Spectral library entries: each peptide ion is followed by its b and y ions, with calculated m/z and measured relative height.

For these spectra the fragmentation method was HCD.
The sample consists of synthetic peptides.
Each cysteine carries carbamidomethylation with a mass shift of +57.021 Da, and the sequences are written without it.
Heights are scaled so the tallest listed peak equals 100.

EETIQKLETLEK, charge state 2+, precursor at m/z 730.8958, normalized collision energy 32
147.113 [95] [y1] | 259.092 [65] [b2] | 276.155 [72] [y2] | 360.140 [85] [b3] | 365.193 [6] [b6++] | 389.239 [27] [y3] | 473.224 [16] [b4] | 490.287 [51] [y4] | 494.787 [11] [y8++] | 551.329 [25] [y9++] |
601.283 [18] [b5] | 601.853 [82] [y10++] | 619.330 [46] [y5] | 666.374 [24] [y11++] | 732.414 [82] [y6] | 842.462 [27] [b7] | 860.509 [100] [y7] | 988.567 [93] [y8] | 1072.552 [9] [b9] | 1101.651 [31] [y9] |
1185.636 [11] [b10] | 1202.699 [28] [y10]

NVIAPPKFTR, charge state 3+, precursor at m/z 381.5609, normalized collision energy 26
214.119 [7] [b2] | 324.695 [6] [y5++] | 373.221 [100] [y6++] | 408.740 [34] [y7++] | 423.235 [6] [y3] | 465.282 [20] [y8++] | 514.816 [3] [y9++] | 551.330 [2] [y4] | 648.383 [15] [y5] | 745.436 [13] [y6] |
816.473 [2] [y7]

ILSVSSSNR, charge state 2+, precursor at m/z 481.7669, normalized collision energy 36
175.119 [10] [y1] | 227.175 [18] [b2] | 314.207 [5] [b3] | 376.194 [3] [y3] | 463.226 [14] [y4] | 550.258 [37] [y5] | 649.326 [15] [y6] | 736.358 [100] [y7] | 849.442 [18] [y8]

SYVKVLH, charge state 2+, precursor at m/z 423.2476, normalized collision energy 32
156.077 [100] [y1] | 251.103 [44] [b2] | 269.161 [51] [y2] | 298.200 [10] [y5++] | 350.171 [5] [b3] | 368.229 [22] [y3] | 379.732 [12] [y6++] | 496.324 [46] [y4] | 577.334 [8] [b5] | 595.393 [41] [y5] |
690.419 [3] [b6] | 758.456 [1] [y6]

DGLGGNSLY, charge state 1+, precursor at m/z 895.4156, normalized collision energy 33
173.056 [9] [b2] | 182.081 [17] [y1] | 286.140 [53] [b3] | 295.165 [27] [y2] | 343.161 [40] [b4] | 400.183 [44] [b5] | 514.226 [34] [b6] | 601.258 [100] [b7] | 714.342 [13] [b8]

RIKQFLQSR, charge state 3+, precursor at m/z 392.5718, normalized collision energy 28
175.119 [13] [y1] | 252.150 [6] [y4++] | 262.151 [19] [y2] | 263.677 [15] [b4++] | 270.192 [18] [b2] | 337.211 [17] [b5++] | 390.210 [100] [y3] | 393.753 [4] [b6++] | 398.287 [34] [b3] | 503.294 [76] [y4] |
526.346 [14] [b4] | 650.362 [49] [y5] | 673.414 [10] [b5] | 778.421 [4] [y6]

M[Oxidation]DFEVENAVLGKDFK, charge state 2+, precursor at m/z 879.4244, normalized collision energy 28
147.113 [19] [y1] | 263.070 [100] [b2] | 294.181 [84] [y2] | 409.208 [39] [y3] | 410.138 [96] [b3] | 537.303 [13] [y4] | 539.181 [78] [b4] | 560.803 [1] [y10++] | 594.325 [81] [y5] | 610.338 [6] [y11++] |
638.249 [28] [b5] | 674.859 [6] [y12++] | 707.409 [68] [y6] | 732.837 [4] [b13++] | 748.393 [44] [y13++] | 767.292 [9] [b6] | 805.907 [5] [y14++] | 806.477 [29] [y7] | 877.514 [25] [y8] | 881.335 [5] [b7] |
952.372 [18] [b8] | 991.557 [42] [y9] | 1051.440 [9] [b9] | 1120.600 [72] [y10] | 1164.524 [4] [b10] | 1219.668 [52] [y11] | 1348.711 [32] [y12] | 1464.667 [16] [b13] | 1495.779 [12] [y13] | 1610.806 [4] [y14]

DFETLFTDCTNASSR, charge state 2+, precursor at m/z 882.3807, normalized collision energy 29
175.119 [4] [y1] | 262.151 [5] [y2] | 263.103 [24] [b2] | 349.183 [9] [y3] | 392.145 [17] [b3] | 420.220 [6] [y4] | 493.193 [19] [b4] | 534.263 [7] [y5] | 606.277 [9] [b5] | 635.311 [6] [y6] |
753.345 [4] [b6] | 795.341 [23] [y7] | 854.393 [1] [b7] | 910.368 [32] [y8] | 1011.416 [72] [y9] | 1158.484 [100] [y10] | 1271.568 [21] [y11] | 1372.616 [16] [y12] | 1501.659 [3] [y13]

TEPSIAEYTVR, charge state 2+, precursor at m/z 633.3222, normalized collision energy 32
175.119 [10] [y1] | 231.098 [37] [b2] | 274.187 [4] [y2] | 375.235 [7] [y3] | 426.235 [1] [y7++] | 518.277 [100] [y9++] | 538.298 [28] [y4] | 667.341 [34] [y5] | 738.378 [93] [y6] | 851.462 [45] [y7] |
938.494 [59] [y8] | 1035.547 [86] [y9]

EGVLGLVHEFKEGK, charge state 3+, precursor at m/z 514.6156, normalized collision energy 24
147.113 [2] [y1] | 187.071 [3] [b2] | 204.134 [4] [y2] | 286.140 [3] [b3] | 437.725 [6] [y7++] | 487.259 [12] [y8++] | 543.801 [9] [y9++] | 572.311 [100] [y10++] | 628.854 [39] [y11++] | 669.856 [3] [b12++] |
678.388 [5] [y12++] | 698.367 [3] [b13++] | 706.898 [4] [y13++] | 737.383 [2] [y6] | 874.442 [3] [y7]

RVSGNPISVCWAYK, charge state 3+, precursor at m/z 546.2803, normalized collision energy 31
147.113 [3] [y1] | 257.640 [2] [b5++] | 306.167 [7] [b6++] | 310.176 [4] [y2] | 381.213 [4] [y3] | 400.230 [2] [b4] | 406.225 [2] [b8++] | 514.273 [100] [b5] | 567.293 [4] [y4] | 724.410 [2] [b7] |
727.323 [7] [y5] | 826.392 [4] [y6] | 913.424 [36] [y7]